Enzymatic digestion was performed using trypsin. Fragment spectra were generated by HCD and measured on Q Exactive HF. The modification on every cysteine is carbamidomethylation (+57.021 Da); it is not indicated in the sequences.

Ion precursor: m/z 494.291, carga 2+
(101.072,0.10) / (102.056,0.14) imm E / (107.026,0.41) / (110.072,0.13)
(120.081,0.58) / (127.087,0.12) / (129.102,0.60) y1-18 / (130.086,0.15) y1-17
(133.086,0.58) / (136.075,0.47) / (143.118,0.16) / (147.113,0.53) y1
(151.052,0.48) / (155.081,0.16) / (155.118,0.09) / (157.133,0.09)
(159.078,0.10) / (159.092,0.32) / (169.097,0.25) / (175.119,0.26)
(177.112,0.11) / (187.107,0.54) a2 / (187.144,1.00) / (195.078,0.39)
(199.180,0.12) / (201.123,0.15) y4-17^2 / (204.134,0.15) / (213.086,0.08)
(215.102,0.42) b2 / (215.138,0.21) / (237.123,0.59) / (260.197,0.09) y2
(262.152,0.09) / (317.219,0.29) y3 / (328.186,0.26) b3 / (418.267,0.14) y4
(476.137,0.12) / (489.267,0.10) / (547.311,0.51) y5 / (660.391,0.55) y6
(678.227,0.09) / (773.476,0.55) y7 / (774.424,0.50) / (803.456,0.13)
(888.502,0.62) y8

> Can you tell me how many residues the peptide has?
Peptide length = 9 residues.

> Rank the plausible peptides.
VDLLETGIK
Posterior probability: 0.99